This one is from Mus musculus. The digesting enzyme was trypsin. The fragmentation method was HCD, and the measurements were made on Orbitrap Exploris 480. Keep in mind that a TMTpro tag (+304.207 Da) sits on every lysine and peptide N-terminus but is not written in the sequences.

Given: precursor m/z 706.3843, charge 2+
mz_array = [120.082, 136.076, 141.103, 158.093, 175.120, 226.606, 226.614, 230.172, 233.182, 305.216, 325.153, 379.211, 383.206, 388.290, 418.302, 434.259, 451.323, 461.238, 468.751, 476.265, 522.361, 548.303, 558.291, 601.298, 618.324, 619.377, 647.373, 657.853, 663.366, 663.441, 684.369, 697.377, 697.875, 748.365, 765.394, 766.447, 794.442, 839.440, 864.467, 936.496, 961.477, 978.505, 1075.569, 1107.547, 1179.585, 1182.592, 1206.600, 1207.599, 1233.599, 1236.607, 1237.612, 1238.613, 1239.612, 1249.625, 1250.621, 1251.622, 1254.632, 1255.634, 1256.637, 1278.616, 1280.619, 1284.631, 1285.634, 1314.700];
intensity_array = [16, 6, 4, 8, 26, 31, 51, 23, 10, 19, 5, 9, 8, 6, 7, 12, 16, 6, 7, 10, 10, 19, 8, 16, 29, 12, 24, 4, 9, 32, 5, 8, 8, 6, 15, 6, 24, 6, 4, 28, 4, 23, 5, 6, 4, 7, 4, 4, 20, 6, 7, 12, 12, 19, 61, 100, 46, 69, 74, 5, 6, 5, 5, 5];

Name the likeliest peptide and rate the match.
1. ENVFPGSTTR (confident)

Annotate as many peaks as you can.
m/z 120.082: imm F
m/z 158.093: y1-NH3
m/z 175.120: y1
m/z 305.216: tag ion
m/z 434.259: b1
m/z 548.303: b2
m/z 601.298: y6-NH3
m/z 618.324: y6
m/z 619.377: a3
m/z 647.373: b3
m/z 697.377: precursor-H2O²⁺
m/z 697.875: precursor-NH3²⁺
m/z 748.365: y7-NH3
m/z 765.394: y7
m/z 766.447: a4
m/z 794.442: b4
m/z 864.467: y8
m/z 961.477: y9-NH3
m/z 978.505: y9

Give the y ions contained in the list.
y1, y6, y7, y8 and y9.

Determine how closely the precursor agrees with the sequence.
Using the theoretical m/z of 706.3787, one obtains an error of +8.0 ppm.

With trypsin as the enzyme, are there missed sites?
None present.